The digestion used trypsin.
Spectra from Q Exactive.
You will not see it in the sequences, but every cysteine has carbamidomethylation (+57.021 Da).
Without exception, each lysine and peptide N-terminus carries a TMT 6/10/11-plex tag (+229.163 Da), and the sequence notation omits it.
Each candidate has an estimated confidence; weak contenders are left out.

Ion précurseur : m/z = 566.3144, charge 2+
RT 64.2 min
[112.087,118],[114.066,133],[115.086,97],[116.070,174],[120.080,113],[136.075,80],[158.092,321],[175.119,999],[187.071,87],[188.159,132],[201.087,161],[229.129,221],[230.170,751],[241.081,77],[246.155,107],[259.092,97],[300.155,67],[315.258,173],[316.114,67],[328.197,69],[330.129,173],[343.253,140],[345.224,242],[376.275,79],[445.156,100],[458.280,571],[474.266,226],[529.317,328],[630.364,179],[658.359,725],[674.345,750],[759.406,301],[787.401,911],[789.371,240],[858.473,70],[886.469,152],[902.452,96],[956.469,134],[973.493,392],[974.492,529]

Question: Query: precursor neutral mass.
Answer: Subtract 1.00728 from the m/z and multiply the result by 2: 1130.614 Da.

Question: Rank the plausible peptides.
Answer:
#1 LDAEEVAR | very high

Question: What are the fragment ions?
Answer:
175.12 → y1
787.40 → b5
230.17 → cleaved tag
674.35 → y6
658.36 → b4
458.28 → b2
529.32 → b3
158.09 → y1-NH3
759.41 → a5
345.22 → y3
789.37 → y7
474.27 → y4
229.13 → y2-NH3
630.36 → a4
330.13 → int(AEE)
315.26 → a1
201.09 → int(AE)
886.47 → b6
343.25 → b1
112.09 → immonium R-NH3
246.16 → y2
445.16 → int(DAEE)
259.09 → int(EE)
187.07 → int(DA)
241.08 → int(EE-H2O)
858.47 → a6
328.20 → y3-NH3
300.16 → int(EVA)
316.11 → int(DAE)

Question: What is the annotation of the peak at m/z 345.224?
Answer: The ion observed at m/z 345.224 is y3. It represents the last 3 residues (VAR), charge 1+.

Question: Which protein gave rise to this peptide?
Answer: NADPH:adrenodoxin oxidoreductase, mitochondrial (FDXR, P22570), residues 461 to 468.

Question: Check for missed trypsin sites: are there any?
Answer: No site was missed.